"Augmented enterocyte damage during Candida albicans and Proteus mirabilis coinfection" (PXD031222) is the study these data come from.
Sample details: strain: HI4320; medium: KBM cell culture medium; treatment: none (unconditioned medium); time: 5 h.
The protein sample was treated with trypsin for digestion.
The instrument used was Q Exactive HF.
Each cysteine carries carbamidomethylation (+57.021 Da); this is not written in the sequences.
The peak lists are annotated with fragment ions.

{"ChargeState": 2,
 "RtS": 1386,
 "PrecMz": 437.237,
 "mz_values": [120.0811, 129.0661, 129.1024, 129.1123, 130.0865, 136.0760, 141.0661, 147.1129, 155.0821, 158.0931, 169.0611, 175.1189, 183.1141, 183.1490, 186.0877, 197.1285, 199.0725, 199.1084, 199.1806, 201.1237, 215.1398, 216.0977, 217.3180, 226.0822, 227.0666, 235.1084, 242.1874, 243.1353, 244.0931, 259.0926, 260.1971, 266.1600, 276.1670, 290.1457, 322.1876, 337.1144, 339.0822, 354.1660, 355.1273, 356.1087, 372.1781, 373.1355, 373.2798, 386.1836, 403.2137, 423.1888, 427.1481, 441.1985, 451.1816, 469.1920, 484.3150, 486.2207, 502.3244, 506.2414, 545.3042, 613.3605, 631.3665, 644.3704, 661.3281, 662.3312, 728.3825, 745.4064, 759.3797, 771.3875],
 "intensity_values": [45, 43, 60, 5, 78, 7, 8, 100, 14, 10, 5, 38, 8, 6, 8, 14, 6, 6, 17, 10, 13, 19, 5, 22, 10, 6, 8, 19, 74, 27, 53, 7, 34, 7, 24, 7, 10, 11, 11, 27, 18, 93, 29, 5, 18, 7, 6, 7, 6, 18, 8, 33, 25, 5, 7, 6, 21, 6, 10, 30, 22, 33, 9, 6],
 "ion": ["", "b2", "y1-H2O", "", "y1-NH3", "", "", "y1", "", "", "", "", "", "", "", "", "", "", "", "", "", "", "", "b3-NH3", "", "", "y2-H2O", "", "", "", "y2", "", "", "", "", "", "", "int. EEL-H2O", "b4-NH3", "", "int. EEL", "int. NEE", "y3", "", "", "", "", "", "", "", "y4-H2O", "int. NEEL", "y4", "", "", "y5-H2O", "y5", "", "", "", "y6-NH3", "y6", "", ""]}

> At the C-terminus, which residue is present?
The residue is lysine (K).

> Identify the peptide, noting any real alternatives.
GANEELIK - high